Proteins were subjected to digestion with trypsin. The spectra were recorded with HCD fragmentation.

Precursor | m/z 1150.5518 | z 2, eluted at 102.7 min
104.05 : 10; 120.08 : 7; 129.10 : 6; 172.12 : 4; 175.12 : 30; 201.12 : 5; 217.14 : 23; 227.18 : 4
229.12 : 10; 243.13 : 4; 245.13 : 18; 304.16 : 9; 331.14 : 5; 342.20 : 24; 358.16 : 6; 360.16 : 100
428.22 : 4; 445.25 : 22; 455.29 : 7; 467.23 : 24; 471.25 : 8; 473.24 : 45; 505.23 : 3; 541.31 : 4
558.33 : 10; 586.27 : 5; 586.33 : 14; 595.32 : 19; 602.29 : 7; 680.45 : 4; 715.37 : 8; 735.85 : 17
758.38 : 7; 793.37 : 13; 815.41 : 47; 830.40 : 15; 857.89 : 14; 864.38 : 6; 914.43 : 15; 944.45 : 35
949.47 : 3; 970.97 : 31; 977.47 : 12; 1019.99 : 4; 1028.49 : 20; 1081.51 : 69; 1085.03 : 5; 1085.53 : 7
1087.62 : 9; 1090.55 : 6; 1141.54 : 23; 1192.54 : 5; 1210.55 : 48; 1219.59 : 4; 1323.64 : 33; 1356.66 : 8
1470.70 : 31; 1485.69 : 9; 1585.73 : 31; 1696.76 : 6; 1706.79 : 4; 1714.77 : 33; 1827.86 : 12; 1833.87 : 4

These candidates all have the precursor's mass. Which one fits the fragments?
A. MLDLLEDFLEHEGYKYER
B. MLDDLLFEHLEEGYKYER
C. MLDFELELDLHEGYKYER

Option A. Ion matches (b and y): 33 for A, 17 for B and 17 for C.

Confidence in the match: 99%
Annotated peaks:
  175.12 y1
  304.16 y2
  467.23 y3
  595.32 y4
  758.38 y5
  815.41 y6
  944.45 y7
  1081.51 y8
  1210.55 y9
  1323.64 y10
  1470.70 y11
  735.85 y11²⁺
  1585.73 y12
  793.37 y12²⁺
  1714.77 y13
  857.89 y13²⁺
  1827.86 y14
  914.43 y14²⁺
  970.97 y15²⁺
  1028.49 y16²⁺
  1085.03 y17²⁺
  245.13 b2
  360.16 b3
  473.24 b4
  586.33 b5
  715.37 b6
  830.40 b7
  977.47 b8
  1090.55 b9
  1219.59 b10
  1356.66 b11
  1485.69 b12
  1833.87 b15
  1192.54 y9-H2O
  1696.76 y13-H2O
  217.14 a2
  445.25 a4
  558.33 a5
  949.47 a8
  1141.54 precursor-H2O²⁺
  201.12 internal LD-CO
  227.18 internal LL
  229.12 internal LD
  243.13 internal LE
  342.20 internal LDL
  358.16 internal LED
  455.29 internal LDLL
  471.25 internal DLLE
  505.23 internal LEDF
  104.05 Imm-M
  120.08 Imm-F
  1085.53 y17²⁺+i